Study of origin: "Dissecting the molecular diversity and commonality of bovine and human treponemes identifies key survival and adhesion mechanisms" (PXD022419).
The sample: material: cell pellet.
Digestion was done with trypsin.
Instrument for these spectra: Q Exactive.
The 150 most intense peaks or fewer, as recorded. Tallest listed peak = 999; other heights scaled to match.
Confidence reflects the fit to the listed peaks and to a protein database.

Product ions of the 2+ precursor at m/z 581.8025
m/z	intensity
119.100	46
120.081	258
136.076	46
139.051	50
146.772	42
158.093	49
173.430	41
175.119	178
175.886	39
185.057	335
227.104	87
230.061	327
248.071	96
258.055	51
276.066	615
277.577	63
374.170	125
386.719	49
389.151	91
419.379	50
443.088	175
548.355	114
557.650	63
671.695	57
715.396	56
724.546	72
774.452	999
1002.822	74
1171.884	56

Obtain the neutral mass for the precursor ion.
With 1.00728 as the proton mass, (m/z − 1.00728) × 2 = 1161.590 Da.

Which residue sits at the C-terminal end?
R = arginine.

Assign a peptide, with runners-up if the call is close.
C[+57.0215]DIPEFLLR [very high]

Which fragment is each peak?
- F immonium, 120.08
- y1-NH3, 158.09
- y1, 175.12
- internal PE, 227.10
- a2, 248.07
- b2-H2O, 258.06
- b2, 276.07
- internal PEF, 374.17
- b3, 389.15
- y4, 548.36
- y6, 774.45